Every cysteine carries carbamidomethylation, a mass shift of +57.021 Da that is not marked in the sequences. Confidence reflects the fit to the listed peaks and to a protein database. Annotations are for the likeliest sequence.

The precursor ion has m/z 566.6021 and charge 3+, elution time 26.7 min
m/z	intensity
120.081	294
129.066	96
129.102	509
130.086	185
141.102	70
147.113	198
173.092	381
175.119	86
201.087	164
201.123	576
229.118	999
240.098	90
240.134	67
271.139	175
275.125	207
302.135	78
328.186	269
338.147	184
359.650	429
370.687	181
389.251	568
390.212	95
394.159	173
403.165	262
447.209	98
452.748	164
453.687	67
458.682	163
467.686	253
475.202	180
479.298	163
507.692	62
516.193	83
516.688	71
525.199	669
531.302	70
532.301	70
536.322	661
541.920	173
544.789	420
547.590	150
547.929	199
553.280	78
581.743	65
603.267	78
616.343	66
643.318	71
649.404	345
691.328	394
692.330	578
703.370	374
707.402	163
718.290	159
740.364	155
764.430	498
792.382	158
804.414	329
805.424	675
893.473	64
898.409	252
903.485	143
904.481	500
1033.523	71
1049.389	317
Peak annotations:
y1 +K	147.113
y2 +K(+114.04)	389.251
y3 +F	536.322
y4 +L	649.404
y5 +D	764.430
y6 +E	893.473
b2 +AE	201.087
b3 +H	338.147
b4 +H	475.202
b5 +Q	603.267
b5 2+	302.135
b6 +D	718.290
b6 2+	359.650
b7 2+ +S	403.165
b8 2+ +E	467.686
b9 +D	1049.389
b9 2+	525.199
b10 2+ +L	581.743
y1-H2O	129.102
y1-NH3	130.086
b7-H2O 2+	394.159
b8-H2O 2+	458.682
b9-H2O 2+	516.193
b9-NH3 2+	516.688
a2	173.092
a4	447.209
int(DL-CO)	201.123
int(DL)	229.118
int(HH)	275.125
int(FK(+114.04))	390.212
imm F	120.081
What it could be:
1. AEHHQDSEDLFK(+114.04)K (0.99)
PTMs: a diglycine remnant of ubiquitin on K12
Calculated mass: 1696.7805 Da
Precursor mass error: +2.3 ppm
Matched intensity: 58%

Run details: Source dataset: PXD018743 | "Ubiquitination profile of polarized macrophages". Biological source: Mus musculus. Recorded for this sample: material: macrophages; treatment: interleukin-4; extract: K-ε-GG ubiquitin remnant peptide enrichment. The enzyme used for digestion was trypsin. Instrument and fragmentation method: Q Exactive, HCD.